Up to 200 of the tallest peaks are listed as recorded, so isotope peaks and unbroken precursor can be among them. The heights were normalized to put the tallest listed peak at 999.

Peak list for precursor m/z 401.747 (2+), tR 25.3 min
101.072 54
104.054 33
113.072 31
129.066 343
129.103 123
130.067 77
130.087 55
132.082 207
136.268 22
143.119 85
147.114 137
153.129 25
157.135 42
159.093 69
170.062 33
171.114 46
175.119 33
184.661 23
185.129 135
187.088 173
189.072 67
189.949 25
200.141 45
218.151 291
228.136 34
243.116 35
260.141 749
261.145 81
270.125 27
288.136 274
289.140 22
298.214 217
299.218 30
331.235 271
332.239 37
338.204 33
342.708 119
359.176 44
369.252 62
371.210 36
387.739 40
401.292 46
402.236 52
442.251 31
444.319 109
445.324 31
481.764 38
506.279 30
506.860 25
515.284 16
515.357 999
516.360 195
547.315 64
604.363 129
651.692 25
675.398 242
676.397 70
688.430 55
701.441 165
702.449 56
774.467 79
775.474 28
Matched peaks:
129.103	y(1)-H2O
130.087	y(1)-NH3
147.114	y(1)
157.135	internal-AI-CO
159.093	imm(W)
185.129	internal-AI
200.141	y(2)-H2O
218.151	y(2)
260.141	a(2)
261.145	a(2) isotope
270.125	b(2)-H2O
288.136	b(2)
289.140	b(2) isotope
298.214	internal-AIL
299.218	internal-AIL isotope
331.235	y(3)
332.239	y(3) isotope
342.708	y(6)-NH3 2+
359.176	b(3)
369.252	internal-AILA
371.210	internal-WAI
444.319	y(4)
445.324	y(4) isotope
515.357	y(5)
516.360	y(5) isotope
701.441	y(6)
702.449	y(6) isotope
Suggested sequence: TWAILAK, 0.99
Modified residues: none; Formula: C39H63N9O9; Theoretical neutral mass: 801.4749 Da; Share of listed intensity explained: 65%; Backbone bonds with an ion: 6 of 6; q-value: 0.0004; Protein: Cyclic dehypoxanthine futalosine synthase (mqnC, A0A8S0VXA0); Location: 5-11; Stretches of unproven order: none

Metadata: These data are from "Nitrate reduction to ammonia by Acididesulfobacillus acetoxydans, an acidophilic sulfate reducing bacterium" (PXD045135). The sample originates from Acididesulfobacillus acetoxydans. Conditions of this sample: strain: DSM 29876; material: cells; medium: anoxic basal medium with glycerol and yeast extract; time: mid-exponential phase; treatment: sulfate as electron acceptor (20 mM sulfate). The proteins had been digested by trypsin. Note that the data were acquired on Orbitrap Exploris 480 with HCD fragmentation.